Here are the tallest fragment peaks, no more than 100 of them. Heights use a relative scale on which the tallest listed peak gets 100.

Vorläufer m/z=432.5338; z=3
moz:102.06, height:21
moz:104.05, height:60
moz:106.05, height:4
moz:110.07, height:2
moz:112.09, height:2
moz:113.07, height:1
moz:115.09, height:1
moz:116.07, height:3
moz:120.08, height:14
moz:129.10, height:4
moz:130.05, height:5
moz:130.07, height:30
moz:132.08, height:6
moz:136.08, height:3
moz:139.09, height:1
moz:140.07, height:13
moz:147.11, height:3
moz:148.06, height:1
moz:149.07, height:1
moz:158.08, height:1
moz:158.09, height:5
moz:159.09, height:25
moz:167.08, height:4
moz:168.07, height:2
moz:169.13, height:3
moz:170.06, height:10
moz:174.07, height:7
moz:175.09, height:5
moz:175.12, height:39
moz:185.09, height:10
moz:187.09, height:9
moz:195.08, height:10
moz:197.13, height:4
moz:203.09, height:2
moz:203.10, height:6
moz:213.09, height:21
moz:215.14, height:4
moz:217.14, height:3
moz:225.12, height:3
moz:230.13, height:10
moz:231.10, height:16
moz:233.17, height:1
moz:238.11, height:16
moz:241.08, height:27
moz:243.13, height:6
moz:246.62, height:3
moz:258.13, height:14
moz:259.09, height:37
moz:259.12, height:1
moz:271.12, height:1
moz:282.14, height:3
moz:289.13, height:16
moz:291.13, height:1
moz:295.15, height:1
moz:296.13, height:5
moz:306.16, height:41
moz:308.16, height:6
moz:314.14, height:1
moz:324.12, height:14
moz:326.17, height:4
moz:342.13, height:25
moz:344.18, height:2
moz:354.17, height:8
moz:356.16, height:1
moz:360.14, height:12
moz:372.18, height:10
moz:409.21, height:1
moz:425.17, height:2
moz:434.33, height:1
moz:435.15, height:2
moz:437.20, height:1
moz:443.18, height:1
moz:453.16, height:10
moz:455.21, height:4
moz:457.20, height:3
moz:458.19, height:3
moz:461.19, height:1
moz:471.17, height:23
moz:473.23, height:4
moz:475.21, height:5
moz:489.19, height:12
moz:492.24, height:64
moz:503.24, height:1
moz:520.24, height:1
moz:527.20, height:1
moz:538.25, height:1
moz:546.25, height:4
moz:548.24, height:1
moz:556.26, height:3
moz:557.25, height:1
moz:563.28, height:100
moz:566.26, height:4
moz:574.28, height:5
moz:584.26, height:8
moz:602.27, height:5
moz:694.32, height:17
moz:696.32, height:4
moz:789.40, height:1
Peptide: ETEELMAWMR [99%]
Mods: none
Chemical formula: C55H86N14O18S2
Monoisotopic mass: 1294.5686 Da
Bond coverage: 8 of 9
Protein: Heat shock protein 75 kDa, mitochondrial (TRAP1, Q12931)
Residues: 578-587
Species: Homo sapiens
Observed mass: 1294.580 Da
Order not shown by the fragments: E1-T2
Annotation: 102.06 a1; 104.05 immonium M; 112.09 immonium R-17; 158.09 y1-17; 159.09 immonium W; 175.09 int. MA-28; 175.12 y1; 203.09 int. MA; 203.10 a2; 213.09 b2-18; 215.14 int. EL-28; 225.12 int. EL-18; 230.13 int. AW-28; 231.10 b2; 238.11 y3-17^2; 241.08 int. EE-18; 243.13 int. EL; 246.62 y3^2; 258.13 int. AW; 259.09 int. EE; 282.14 y4^2; 289.13 y2-17; 306.16 y2; 342.13 b3-18; 354.17 int. EEL-18; 360.14 b3; 372.18 int. EEL; 461.19 a4; 471.17 b4-18; 475.21 y3-17; 489.19 b4; 492.24 y3; 546.25 y4-17; 563.28 y4; 574.28 a5; 584.26 b5-18; 602.27 b5; 694.32 y5

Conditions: The biological source of the sample is Homo sapiens. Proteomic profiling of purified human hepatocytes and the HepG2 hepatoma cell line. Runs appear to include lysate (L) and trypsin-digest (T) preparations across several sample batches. Experimental condition: method: Q Exactive, LC-MS/MS. Peptides were produced with trypsin as the protease. Fragmentation: HCD.